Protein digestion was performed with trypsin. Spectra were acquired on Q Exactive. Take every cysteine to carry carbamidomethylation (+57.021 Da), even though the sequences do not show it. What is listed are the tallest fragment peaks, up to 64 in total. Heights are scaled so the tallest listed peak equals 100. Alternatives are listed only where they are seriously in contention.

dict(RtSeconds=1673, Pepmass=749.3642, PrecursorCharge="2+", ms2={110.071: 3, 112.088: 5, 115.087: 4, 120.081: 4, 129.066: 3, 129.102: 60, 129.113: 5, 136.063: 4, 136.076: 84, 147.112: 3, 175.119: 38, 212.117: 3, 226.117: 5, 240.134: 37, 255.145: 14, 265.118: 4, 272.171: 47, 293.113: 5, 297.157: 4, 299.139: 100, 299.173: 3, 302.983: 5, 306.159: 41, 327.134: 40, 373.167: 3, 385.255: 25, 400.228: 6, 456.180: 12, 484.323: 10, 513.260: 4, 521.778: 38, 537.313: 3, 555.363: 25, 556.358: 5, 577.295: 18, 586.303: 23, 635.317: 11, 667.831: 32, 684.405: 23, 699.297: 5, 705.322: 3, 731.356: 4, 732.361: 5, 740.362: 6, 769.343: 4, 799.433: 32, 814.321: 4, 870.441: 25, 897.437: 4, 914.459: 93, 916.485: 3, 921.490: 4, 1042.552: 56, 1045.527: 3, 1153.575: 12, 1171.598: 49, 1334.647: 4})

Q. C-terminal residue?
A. Arginine, written R.

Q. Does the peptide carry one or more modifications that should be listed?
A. No modifications to list.

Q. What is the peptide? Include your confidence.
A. YYEKDDEAVLPR (0.99)

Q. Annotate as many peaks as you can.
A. 112.088 -> imm. R-NH3 | 129.113 -> imm. R | 136.076 -> imm. Y | 175.119 -> y1 | 255.145 -> y2-NH3 | 265.118 -> YE-CO internal | 272.171 -> y2 | 293.113 -> YE internal | 299.139 -> a2 | 327.134 -> b2 | 385.255 -> y3 | 456.180 -> b3 | 484.323 -> y4 | 513.260 -> y9-NH3(2+) | 521.778 -> y9(2+) | 555.363 -> y5 | 577.295 -> y10-H2O(2+) | 586.303 -> y10(2+) | 667.831 -> y11(2+) | 684.405 -> y6 | 699.297 -> b5 | 740.362 -> p-H2O(2+) | 799.433 -> y7 | 814.321 -> b6 | 897.437 -> y8-NH3 | 914.459 -> y8 | 1042.552 -> y9 | 1153.575 -> y10-H2O | 1171.598 -> y10 | 1334.647 -> y11

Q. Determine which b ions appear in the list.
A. b2, b3, b5 and b6.

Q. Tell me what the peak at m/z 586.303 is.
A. It is y10(2+) at m/z 586.303: the last 10 residues (EKDDEAVLPR), charge 2+.